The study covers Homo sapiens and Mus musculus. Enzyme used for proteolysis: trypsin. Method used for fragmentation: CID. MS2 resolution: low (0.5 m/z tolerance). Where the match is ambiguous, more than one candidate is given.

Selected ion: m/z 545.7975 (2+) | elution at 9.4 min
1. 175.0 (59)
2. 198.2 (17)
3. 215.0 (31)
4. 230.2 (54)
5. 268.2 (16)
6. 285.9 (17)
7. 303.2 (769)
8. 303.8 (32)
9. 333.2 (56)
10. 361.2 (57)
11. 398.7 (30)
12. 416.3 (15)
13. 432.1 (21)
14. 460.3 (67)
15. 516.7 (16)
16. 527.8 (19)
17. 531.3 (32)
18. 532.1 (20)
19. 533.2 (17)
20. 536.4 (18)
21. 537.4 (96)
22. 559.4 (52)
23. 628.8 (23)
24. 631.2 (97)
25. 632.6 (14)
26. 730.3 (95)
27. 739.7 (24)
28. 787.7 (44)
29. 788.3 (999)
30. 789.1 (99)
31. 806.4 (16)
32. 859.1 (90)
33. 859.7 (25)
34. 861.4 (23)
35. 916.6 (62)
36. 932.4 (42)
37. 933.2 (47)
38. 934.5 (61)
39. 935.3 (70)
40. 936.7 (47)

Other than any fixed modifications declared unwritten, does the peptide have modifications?
Yes. On the peptide: a TMT 6/10/11-plex tag on the N-terminus.

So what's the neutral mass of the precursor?
1089.580 Da, calculated as (m/z − 1.00728) × 2.

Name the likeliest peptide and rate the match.
(+229.16)-MVAQAGER
How sure: high

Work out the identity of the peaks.
175.0 -> y1 | 333.2 -> a1 | 432.1 -> y4 | 460.3 -> b2 | 531.3 -> b3 | 631.2 -> y6 | 730.3 -> y7 or b5